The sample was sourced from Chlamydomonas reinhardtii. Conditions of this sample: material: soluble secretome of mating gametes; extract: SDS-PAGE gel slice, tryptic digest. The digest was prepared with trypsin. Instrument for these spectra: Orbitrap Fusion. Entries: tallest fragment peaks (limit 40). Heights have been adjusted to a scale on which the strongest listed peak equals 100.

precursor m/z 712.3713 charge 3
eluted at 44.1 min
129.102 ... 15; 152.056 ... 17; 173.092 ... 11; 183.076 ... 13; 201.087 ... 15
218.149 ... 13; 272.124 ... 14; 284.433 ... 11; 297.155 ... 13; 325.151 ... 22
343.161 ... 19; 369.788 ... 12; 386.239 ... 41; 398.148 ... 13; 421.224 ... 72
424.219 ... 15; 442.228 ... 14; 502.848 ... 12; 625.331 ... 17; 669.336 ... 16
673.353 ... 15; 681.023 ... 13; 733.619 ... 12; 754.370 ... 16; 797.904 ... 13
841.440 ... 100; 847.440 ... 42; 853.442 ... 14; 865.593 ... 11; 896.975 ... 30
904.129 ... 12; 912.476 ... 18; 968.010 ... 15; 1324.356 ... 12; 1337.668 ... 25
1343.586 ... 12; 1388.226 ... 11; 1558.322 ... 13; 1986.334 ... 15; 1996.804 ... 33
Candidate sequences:
1. EAAAVVEKPEAQAPASAEPAAK, very strong
Modified residues: none
Molecular formula: C92H151N25O33
Explained intensity: 68%
Fragment ions:
129.102 ... 15 y1-H2O; 152.056 ... 17 none; 173.092 ... 11 a2; 183.076 ... 13 b2-H2O; 201.087 ... 15 b2
218.149 ... 13 y2; 272.124 ... 14 b3; 284.433 ... 11 none; 297.155 ... 13 int QAP; 325.151 ... 22 b4-H2O
343.161 ... 19 b4; 369.788 ... 12 none; 386.239 ... 41 y4; 398.148 ... 13 none; 421.224 ... 72 y9 2+
424.219 ... 15 b5-H2O; 442.228 ... 14 b5; 502.848 ... 12 none; 625.331 ... 17 none; 669.336 ... 16 y14 2+
673.353 ... 15 y7; 681.023 ... 13 none; 733.619 ... 12 none; 754.370 ... 16 none; 797.904 ... 13 y16 2+
841.440 ... 100 y9; 847.440 ... 42 y17 2+; 853.442 ... 14 none; 865.593 ... 11 none; 896.975 ... 30 y18 2+
904.129 ... 12 none; 912.476 ... 18 y10; 968.010 ... 15 y20 2+; 1324.356 ... 12 none; 1337.668 ... 25 y14
1343.586 ... 12 none; 1388.226 ... 11 none; 1558.322 ... 13 none; 1986.334 ... 15 none; 1996.804 ... 33 none